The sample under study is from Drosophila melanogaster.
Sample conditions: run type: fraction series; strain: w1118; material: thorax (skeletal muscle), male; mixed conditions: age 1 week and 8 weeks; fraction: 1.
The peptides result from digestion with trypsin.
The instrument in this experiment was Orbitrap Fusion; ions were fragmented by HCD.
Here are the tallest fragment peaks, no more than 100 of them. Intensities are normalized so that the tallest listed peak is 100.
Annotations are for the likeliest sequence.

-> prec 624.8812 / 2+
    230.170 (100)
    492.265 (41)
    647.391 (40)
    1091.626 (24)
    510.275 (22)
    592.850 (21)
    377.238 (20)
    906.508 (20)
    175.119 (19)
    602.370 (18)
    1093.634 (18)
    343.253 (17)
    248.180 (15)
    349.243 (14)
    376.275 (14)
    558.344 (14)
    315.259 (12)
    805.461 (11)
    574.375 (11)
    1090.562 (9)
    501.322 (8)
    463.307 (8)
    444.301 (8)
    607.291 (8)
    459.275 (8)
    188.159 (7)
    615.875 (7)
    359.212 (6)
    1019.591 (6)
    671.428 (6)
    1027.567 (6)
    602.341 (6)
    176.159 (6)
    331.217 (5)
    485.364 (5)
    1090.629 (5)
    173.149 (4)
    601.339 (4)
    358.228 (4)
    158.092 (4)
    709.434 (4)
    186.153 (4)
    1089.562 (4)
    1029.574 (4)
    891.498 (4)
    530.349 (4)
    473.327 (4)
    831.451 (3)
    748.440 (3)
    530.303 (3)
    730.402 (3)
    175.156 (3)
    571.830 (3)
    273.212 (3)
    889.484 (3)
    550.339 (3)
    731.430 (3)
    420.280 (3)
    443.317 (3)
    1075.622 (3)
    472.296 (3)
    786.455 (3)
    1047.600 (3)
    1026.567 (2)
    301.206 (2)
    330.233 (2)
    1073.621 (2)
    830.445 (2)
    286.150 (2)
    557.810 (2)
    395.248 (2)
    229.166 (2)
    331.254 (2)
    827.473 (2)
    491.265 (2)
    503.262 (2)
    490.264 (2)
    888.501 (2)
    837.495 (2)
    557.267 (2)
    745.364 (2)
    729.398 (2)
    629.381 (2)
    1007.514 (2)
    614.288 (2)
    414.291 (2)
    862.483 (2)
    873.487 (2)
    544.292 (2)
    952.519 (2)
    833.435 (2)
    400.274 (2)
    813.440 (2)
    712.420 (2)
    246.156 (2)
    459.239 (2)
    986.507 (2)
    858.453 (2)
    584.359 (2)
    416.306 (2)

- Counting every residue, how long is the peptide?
  It has 8 residues.

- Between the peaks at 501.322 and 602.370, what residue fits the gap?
  Gap 101.048: threonine (T), residue mass 101.048.

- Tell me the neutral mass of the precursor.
  The neutral mass is 1247.748 Da, from (m/z − 1.00728) × 2.

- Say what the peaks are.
  y1 +K(tmt) at 376.275 | y2 +S at 463.307 | y3 +S at 550.339 | y4 +P at 647.391 | y5 +T at 748.440 | y6 +G at 805.461 | y7 +T at 906.508 | b1 +(tmt)-L at 343.253 | b2 +T at 444.301 | b3 +G at 501.322 | b4 +T at 602.370 | b6 +PS at 786.455 | b7 +S at 873.487 | y4-H2O at 629.381 | y7-H2O at 888.501 | y7-NH3 at 889.484 | b4-H2O at 584.359 | a1 at 315.259 | a2 at 416.306 | a3 at 473.327 | a4 at 574.375 | precursor-H2O++ at 615.875 | whole tag at 230.170

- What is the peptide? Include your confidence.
  (tmt)-LTGTPSSK(tmt) - 0.99

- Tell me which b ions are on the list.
  b1, b2, b3, b4, b6 and b7.